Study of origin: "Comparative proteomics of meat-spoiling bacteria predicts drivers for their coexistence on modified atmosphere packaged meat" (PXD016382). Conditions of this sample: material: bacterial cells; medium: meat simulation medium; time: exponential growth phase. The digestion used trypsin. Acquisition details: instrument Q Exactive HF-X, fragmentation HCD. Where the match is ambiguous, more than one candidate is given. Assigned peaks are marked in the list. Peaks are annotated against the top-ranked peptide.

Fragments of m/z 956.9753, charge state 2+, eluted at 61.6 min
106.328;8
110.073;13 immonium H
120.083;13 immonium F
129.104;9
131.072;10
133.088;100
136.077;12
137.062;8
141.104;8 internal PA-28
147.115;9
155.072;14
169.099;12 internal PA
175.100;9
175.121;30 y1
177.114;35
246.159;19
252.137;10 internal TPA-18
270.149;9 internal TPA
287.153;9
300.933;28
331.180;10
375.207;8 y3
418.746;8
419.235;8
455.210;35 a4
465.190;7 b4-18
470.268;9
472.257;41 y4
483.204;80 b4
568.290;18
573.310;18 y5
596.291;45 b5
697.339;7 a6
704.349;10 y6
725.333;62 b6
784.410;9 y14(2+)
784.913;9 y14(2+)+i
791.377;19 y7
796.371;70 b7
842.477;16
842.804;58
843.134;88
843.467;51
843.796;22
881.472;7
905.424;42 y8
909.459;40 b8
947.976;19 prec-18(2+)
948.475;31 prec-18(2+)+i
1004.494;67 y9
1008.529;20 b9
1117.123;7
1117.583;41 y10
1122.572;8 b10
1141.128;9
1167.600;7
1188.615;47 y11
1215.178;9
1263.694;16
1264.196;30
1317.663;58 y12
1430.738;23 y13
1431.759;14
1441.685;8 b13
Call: [Gln->pyro-Glu]-QFSHLEAIVNSMTPAER - 0.99
Precursor mass error: +11.1 ppm | Explained intensity: 58% | Backbone bonds with an ion: 13 of 16 | Residues the ladder does not order: Q1-S3, A15-E16